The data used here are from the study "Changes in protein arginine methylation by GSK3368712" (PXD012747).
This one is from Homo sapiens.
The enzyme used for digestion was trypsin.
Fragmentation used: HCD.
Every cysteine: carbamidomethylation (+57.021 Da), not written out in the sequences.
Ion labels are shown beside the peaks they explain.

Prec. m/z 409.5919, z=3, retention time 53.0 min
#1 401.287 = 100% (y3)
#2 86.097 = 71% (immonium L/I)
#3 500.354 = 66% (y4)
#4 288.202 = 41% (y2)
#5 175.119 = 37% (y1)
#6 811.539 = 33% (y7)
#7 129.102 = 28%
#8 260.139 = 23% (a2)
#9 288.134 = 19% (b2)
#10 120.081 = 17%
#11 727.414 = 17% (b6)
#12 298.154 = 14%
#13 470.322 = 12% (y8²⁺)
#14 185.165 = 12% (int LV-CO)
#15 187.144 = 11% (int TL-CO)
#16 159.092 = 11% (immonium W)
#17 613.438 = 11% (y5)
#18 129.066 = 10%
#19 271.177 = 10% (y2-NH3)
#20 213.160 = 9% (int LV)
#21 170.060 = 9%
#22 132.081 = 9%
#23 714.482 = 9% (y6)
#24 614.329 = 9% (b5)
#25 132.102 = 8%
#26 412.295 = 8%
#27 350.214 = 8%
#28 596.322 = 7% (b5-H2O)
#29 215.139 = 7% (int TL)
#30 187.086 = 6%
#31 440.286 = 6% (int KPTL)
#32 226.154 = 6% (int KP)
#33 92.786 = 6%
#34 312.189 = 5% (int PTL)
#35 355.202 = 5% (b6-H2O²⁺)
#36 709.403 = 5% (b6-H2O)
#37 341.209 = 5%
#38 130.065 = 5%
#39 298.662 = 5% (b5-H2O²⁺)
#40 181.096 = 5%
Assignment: TWKPTLVILR - 0.99
Molecular formula: C59H99N15O13; Share of listed intensity explained: 80%; Bonds covered: 8 of 9; Protein match: Actin-related protein 2/3 complex subunit 1B (ARPC1B, O15143); Observed mass: 1225.754 Da; Residues whose order the peaks leave open: T1-W2